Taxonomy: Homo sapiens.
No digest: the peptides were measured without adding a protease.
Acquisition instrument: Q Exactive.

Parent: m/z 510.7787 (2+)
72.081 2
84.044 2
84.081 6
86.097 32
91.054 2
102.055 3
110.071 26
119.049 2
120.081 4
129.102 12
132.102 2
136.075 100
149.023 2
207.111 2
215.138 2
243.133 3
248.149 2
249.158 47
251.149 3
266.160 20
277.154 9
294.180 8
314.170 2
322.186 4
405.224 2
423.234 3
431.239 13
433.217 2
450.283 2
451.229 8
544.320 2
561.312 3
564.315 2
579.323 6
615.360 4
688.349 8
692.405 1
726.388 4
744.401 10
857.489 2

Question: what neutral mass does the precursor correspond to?
1019.543 Da, the result of (m/z minus 1.00728) times 2.

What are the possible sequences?
YLEAHLKF [good]

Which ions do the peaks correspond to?
immonium Y 136.075, a2 249.158, immonium L/I 86.097, immonium H 110.071, y6 744.401, b2 277.154, y2 294.180, internal LEAH 451.229, immonium K-NH3 84.081, immonium F 120.081, internal AHL 322.186, y5 615.360, y6-H2O 726.388, internal LE 243.133, internal HL 251.149, immonium E 102.055, internal AHLK 450.283, internal LE-CO 215.138, immonium E-H2O 84.044, y7 857.489, internal LEA 314.170, y4 544.320

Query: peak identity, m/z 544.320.
m/z: 544.320 | Ion: y4 | Description: the last 4 residues (HLKF), charge 1+

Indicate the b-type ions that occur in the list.
b2.